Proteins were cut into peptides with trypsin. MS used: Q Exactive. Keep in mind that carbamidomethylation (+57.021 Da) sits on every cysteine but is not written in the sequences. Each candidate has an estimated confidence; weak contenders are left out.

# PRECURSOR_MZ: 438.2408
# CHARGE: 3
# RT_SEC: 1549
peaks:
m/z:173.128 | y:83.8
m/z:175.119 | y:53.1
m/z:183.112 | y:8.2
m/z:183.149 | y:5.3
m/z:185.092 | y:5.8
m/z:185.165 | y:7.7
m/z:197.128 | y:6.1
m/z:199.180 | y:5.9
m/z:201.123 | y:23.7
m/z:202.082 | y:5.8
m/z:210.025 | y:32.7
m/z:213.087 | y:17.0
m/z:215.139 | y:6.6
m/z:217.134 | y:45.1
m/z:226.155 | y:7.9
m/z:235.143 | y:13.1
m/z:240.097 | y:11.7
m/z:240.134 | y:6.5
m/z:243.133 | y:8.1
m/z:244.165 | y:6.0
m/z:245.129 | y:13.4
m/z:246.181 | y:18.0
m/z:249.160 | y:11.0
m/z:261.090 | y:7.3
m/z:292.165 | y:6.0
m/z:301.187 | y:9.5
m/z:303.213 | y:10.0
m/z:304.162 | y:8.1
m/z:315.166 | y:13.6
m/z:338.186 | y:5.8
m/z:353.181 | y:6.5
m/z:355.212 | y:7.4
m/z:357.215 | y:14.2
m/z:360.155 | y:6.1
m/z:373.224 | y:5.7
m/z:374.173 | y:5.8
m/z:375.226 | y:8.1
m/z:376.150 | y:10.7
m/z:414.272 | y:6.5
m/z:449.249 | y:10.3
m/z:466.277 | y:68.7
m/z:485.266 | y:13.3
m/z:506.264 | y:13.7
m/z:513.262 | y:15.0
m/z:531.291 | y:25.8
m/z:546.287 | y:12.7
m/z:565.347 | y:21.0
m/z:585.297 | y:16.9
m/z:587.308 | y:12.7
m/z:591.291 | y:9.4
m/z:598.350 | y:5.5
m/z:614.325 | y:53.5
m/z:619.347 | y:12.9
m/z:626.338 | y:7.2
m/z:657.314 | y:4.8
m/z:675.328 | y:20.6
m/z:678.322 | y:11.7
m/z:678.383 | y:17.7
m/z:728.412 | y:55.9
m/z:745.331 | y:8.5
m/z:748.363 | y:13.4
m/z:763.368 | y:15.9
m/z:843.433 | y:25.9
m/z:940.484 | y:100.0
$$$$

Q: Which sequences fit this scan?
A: KPFPDYVYKR, 0.99

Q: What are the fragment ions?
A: 940.484: y(7), 466.277: y(3), 728.412: y(5), 175.119: y(1), 843.433: y(6), 565.347: y(4), 585.297: b(5), 748.363: b(6), 376.150: int(PDY), 449.249: y(3)-NH3, 303.213: y(2), 226.155: b(2), 355.212: b(3)-H2O, 360.155: int(FPD), 373.224: b(3)